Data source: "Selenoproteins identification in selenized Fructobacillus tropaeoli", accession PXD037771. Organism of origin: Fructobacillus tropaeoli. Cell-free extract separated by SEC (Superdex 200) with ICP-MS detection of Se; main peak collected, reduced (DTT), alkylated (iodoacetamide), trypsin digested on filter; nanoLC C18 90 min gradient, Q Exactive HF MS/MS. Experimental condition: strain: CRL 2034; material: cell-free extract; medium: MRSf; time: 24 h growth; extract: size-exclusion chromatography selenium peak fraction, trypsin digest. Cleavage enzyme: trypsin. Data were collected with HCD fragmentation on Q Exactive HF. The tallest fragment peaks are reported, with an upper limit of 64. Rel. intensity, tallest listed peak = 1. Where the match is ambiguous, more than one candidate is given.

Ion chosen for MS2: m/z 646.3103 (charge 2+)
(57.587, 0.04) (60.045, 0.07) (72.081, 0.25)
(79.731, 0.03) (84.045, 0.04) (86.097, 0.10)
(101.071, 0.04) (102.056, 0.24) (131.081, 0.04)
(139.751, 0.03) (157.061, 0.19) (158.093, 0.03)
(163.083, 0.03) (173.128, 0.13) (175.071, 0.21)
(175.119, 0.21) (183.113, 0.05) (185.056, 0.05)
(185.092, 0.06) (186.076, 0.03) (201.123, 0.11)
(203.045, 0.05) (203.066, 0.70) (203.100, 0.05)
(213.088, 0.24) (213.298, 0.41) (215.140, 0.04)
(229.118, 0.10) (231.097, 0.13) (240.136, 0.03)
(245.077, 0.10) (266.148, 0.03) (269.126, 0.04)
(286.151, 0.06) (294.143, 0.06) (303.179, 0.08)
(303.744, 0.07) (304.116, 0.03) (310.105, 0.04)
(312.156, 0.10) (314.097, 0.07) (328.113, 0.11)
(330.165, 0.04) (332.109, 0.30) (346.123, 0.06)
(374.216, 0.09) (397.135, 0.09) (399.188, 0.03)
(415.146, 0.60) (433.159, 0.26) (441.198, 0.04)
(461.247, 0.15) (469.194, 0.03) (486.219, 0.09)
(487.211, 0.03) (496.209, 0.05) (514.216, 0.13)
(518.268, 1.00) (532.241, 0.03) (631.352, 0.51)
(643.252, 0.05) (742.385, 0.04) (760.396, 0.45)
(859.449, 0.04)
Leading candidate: SDETVELGSAQR
Posterior probability: 0.99
Theoretical neutral mass: 1290.6052 Da; Precursor mass error: +0.7 ppm; Backbone bonds with an ion: 10 of 11; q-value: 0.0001; Neutral mass: 1290.606 Da; Order not shown by the fragments: S1-D2
Assignments:
175.12	y1
303.18	y2
374.22	y3
461.25	y4
518.27	y5
631.35	y6
760.40	y7
203.07	b2
332.11	b3
433.16	b4
158.09	y1-NH3
286.15	y2-NH3
742.39	y7-H2O
185.06	b2-H2O
314.10	b3-H2O
415.15	b4-H2O
514.22	b5-H2O
643.25	b6-H2O
60.05	a1
175.07	a2
304.12	a3
173.13	TV-CO internal
183.11	TV-H2O internal
201.12	TV internal
213.09	ET-H2O internal
229.12	VE internal
231.10	ET internal
245.08	DE internal
312.16	ETV-H2O internal
328.11	DET-H2O internal
330.17	ETV internal
346.12	DET internal
72.08	imm. V
84.05	imm. E-H2O
86.10	imm. L/I
101.07	imm. Q
102.06	imm. E